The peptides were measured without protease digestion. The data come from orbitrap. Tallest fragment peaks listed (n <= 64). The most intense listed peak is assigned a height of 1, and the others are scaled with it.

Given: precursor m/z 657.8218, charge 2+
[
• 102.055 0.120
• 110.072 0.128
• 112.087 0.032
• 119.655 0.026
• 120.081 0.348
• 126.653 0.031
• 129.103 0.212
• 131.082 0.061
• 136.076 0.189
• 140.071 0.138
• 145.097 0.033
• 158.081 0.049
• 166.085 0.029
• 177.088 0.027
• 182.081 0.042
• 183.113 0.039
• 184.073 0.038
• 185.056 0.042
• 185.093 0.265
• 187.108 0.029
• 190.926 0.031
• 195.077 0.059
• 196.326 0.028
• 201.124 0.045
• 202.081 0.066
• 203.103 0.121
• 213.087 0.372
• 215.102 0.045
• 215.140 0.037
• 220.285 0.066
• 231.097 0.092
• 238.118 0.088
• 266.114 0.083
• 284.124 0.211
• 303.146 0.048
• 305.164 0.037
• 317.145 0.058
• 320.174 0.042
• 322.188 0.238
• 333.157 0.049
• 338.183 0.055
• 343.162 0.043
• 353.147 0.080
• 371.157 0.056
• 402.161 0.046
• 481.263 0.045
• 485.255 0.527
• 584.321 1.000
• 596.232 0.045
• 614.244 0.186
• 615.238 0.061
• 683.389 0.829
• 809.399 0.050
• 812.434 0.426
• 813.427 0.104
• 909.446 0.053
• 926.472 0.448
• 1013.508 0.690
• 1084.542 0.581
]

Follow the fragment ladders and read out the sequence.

The precursor at m/z 657.8218, charge 2+, has a neutral mass of 1313.629 Da.

In the y series, reading runs from the C-terminus and begins at water plus a proton (19.018):
y1 166.085: +147.067 = F
y2 322.188: +156.103 = R
y3 485.255: +163.067 = Y
y4 584.321: +99.066 = V
y5 683.389: +99.068 = V
y6 812.434: +129.045 = E
y7 926.472: +114.038 = N
y8 1013.508: +87.036 = S
y9 1084.542: +71.034 = A
Final y -> MH+: 230.09 = a gap, perhaps E + T, or M + V

So far the sequence reads <230.09>ASNEVVYRF, with masses in place of the unread parts.

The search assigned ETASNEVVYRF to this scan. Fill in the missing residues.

230.09: ET, 230.090 by calculation
The whole peptide comes to 1313.625 Da, against 1313.629 measured.

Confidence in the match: 0.99
Fragment assignments: y1 166.085, y2 322.188, y3 485.255, y4 584.321, y5 683.389, y6 812.434, y7 926.472, y8 1013.508, y9 1084.542, b2 231.097, y2-17 305.164, y7-17 909.446, b2-18 213.087, b3-18 284.124, b4-18 371.157, b6-18 614.244, a1 102.055, a2 203.103, internal-SN-18 184.073, internal-SN 202.081, internal-YR 320.174, internal-NEV 343.162, internal-ASNE 402.161, imm(R-17) 112.087, imm(F) 120.081, imm(Y) 136.076